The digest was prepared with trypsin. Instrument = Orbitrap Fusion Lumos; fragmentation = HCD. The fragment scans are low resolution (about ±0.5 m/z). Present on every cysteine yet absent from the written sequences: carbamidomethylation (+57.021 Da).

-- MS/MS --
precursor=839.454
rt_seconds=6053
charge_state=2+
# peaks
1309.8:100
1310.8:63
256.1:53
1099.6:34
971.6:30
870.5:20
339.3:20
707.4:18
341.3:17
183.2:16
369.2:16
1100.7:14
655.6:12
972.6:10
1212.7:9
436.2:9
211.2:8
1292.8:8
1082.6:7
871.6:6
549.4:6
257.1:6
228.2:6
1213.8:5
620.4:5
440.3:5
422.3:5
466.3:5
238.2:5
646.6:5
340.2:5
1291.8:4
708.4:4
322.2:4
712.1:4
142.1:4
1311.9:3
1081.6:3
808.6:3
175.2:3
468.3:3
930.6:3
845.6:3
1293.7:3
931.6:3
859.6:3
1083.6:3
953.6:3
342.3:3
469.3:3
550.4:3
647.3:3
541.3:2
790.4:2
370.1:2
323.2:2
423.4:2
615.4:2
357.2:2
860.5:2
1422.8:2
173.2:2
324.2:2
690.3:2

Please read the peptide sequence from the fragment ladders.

Precursor (2+) at m/z 839.454: neutral mass 1676.893 Da.

y ions in order from the C-terminus, measured from water plus a proton (19.018):
y1 175.2: +156.2 = R
y2 322.2: +147.0 = F
y3 436.2: +114.0 = N
y4 549.4: +113.2 = L/I
y5 620.4: +71.0 = A
y7 870.5: +250.1 = possibly H + L/I, or S + Y
y8 971.6: +101.1 = T
y9 1099.6: +128.0 = K/Q
y10 1212.7: +113.1 = L/I
y11 1309.8: +97.1 = P
y12 1422.8: +113.0 = L/I
Last y -> MH+ (whole peptide): 255.1 = possibly R + V

The b series is read from the N-terminus and starts from a proton (1.007):
b(n) 142.1: +141.1 = a stretch of undetermined residues
b(n) 256.1: +114.0 = N
b(n) 369.2: +113.1 = L/I
b(n) 466.3: +97.1 = P
b(n) 808.6: +342.3 = possibly R + W

Combined: [gap 141.1]NLPL(K/Q)T[gap 250.1]ALNFR. These steps give only the mass of each gap. Each L may be isoleucine.

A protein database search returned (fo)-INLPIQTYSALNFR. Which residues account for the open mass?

(fo)-I accounts for the 141.1 gap (calc. 141.079).
YS accounts for the 250.1 gap (calc. 250.095).
Its calculated mass is 1676.889 Da, and the precursor gives 1676.893.

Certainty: 85%
Peak annotations: 1309.8 -> y11; 1310.8 -> y11 13C; 256.1 -> b2; 1099.6 -> y9; 971.6 -> y8; 870.5 -> y7; 707.4 -> y6 or b6; 341.3 -> a3; 369.2 -> b3; 1100.7 -> y9 13C; 655.6 -> y11^2; 972.6 -> y8 13C; 1212.7 -> y10; 436.2 -> y3; 1292.8 -> y11-17; 1082.6 -> y9-17; 871.6 -> y7 13C; 549.4 -> y4; 228.2 -> a2; 1213.8 -> y10 13C; 620.4 -> y5; 466.3 -> b4; 238.2 -> b2-18; 1291.8 -> y11-18; 322.2 -> y2; 712.1 -> y12^2; 142.1 -> b1; 1081.6 -> y9-18; 808.6 -> b7; 175.2 -> y1; 1293.7 -> y11-17 13C; 1083.6 -> y9-17 13C; 370.1 -> b3 13C; 1422.8 -> y12